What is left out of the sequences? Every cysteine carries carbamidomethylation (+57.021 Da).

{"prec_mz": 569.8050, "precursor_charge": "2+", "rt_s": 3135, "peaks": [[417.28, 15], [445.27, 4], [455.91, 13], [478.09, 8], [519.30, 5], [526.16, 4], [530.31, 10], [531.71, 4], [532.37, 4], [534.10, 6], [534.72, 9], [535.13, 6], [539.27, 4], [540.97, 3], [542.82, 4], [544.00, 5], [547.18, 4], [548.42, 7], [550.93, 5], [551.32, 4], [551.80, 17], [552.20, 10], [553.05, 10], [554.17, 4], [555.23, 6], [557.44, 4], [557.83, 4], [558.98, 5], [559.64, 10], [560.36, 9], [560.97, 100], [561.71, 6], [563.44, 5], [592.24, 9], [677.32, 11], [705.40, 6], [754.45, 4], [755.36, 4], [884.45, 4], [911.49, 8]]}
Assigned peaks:
417.28	y4
530.31	y5
677.32	y6
911.49	y8
445.27	b4-NH3
592.24	b5-NH3
705.40	b6-NH3
560.97	prec-H2O(2+)
Proposed peptides: {"QVSFFLGNAR": "90%"}
Mods: none; Elemental formula: C52H79N15O14; Mass error: +2.1 ppm; Explained intensity: 45%; Bond coverage: 4 of 9

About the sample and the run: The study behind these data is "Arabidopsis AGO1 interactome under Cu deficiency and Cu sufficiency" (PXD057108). The sample was prepared from Arabidopsis thaliana. The study searches for proteins interacting with ARGONAUTE 1 (AGO1) in Arabidopsis seedlings grown under copper deficiency or copper sufficiency. Twin-Strep-tagged AGO1 complexes from independent transgenic lines were affinity purified and identified by tandem MS, with a TST-GFP line as a control for nonspecific binding. The sample: strain: Col-0; material: seedlings; time: 12 days growth; extract: Strep-Tactin affinity purification of TST-AGO1 complexes. The digesting enzyme was trypsin. Fragment spectra were generated by CID and measured on Orbitrap Fusion. The fragment scans are low resolution (about ±0.5 m/z).